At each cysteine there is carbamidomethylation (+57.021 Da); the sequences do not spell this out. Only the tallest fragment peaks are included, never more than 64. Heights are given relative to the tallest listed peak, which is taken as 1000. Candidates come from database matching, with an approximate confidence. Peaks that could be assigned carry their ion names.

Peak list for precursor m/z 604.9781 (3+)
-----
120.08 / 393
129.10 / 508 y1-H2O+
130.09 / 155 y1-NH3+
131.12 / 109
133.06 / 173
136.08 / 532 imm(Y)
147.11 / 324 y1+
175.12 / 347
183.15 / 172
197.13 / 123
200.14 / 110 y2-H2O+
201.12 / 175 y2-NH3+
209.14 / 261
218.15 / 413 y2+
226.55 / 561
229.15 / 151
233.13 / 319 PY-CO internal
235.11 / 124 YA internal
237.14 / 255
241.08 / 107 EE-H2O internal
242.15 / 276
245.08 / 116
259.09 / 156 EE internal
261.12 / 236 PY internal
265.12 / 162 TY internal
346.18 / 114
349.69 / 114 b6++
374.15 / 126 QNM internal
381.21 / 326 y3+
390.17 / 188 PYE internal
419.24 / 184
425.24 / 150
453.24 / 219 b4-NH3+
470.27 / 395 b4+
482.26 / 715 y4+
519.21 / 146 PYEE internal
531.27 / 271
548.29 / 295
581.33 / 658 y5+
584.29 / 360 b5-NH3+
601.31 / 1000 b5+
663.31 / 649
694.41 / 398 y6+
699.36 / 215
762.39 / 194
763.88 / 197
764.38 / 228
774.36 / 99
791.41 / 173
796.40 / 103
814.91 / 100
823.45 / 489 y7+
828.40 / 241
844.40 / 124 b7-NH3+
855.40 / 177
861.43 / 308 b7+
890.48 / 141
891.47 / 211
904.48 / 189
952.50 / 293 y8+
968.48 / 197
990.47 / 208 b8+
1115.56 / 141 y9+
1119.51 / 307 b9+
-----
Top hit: KVQNMPYEEIVTYAK
Match confidence: confident
Mods: none
Monoisotopic mass: 1811.9128 Da
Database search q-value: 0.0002
Source protein: Pyridoxal 5'-phosphate synthase subunit PdxS (pdxS, A0ABX5QT63)
Residues: 172-186
Organism: Fervidobacterium changbaicum
Order not fixed by the main ion series: K1-N4

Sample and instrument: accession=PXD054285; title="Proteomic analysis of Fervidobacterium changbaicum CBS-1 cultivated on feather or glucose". Organism(s): Fervidobacterium changbaicum. Sample conditions: strain: CBS-1; genome: CP026721. Peptides were produced with trypsin as the protease. Acquisition instrument: Orbitrap Exploris 480.